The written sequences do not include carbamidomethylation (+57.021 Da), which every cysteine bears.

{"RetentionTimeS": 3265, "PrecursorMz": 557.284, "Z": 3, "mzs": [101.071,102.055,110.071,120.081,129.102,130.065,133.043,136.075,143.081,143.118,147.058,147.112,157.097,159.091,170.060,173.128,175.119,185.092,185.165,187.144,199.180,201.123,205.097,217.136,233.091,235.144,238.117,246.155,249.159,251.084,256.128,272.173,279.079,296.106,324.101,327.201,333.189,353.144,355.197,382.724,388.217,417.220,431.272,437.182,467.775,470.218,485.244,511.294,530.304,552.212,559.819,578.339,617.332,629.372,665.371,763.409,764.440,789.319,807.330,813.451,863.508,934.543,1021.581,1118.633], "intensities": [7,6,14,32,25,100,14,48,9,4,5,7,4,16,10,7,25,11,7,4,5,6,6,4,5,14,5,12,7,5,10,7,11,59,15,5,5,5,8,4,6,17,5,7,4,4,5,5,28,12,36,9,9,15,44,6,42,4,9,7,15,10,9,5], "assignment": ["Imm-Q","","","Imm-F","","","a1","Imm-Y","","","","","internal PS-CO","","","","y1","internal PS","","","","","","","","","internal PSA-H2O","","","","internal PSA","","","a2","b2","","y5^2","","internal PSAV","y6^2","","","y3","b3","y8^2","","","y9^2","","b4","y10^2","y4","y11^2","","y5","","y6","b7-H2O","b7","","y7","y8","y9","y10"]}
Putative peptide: CYLDPSAVVSFQKR 99%
Modifications: only the fixed ones | Molecular formula: C74H116N20O22S | Calculated monoisotopic mass: 1668.8294 Da | Intensity explained: 54% | Backbone bonds with an ion: 11 of 13 | Source protein: Cilia- and flagella-associated protein 70 (CFAP70, Q5T0N1) | Location: 287-300 | Order not fixed by the main ion series: C1-Y2, Q12-K13

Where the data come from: organism=Homo sapiens. Experimental condition: material: ejaculated spermatozoa. Cleavage enzyme: trypsin. Fragmentation by HCD.